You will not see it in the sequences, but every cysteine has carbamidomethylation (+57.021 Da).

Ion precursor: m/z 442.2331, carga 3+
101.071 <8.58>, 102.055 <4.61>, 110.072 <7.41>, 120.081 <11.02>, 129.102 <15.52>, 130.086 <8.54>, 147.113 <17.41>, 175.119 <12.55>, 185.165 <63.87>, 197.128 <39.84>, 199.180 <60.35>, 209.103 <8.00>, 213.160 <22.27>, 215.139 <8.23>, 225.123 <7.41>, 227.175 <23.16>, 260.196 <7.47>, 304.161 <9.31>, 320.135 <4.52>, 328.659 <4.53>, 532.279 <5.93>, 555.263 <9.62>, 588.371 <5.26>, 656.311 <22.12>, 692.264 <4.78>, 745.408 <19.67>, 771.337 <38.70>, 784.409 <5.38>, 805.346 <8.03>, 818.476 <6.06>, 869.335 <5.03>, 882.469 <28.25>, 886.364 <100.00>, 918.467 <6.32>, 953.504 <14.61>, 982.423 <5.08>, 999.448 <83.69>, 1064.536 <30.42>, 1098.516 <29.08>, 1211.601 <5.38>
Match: ILVLDDTNHER
Confidence in the match: near certain, 99%
Mods: none
Formula: C56H93N17O20
Calculated monoisotopic mass: 1323.6783 Da
Precursor error: -0.6 ppm
Matched intensity: 65%
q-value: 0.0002
Protein match: 2',3'-cyclic-nucleotide 3'-phosphodiesterase (CNP, P09543)
Residues: 118-128
Annotated peaks: 102.055 is Imm-E, 110.072 is Imm-H, 175.119 is y1, 185.165 is internal LV-CO, 199.180 is a2, 213.160 is internal LV, 227.175 is b2, 304.161 is y2, 328.659 is y5++, 555.263 is y4, 656.311 is y5, 771.337 is y6, 869.335 is y7-NH3, 886.364 is y7, 982.423 is y8-NH3, 999.448 is y8, 1098.516 is y9, 1211.601 is y10

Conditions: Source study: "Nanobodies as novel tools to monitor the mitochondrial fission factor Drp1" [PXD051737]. Material from Homo sapiens was analysed. Recorded for this sample: strain: U2OS; material: cell lysate pull-down (bound fraction); extract: nanotrap immunoprecipitation. Proteolytic enzyme: trypsin. Instrument | Q Exactive HF. Processing: isotope clusters collapsed and converted to charge 1; other peaks left as measured.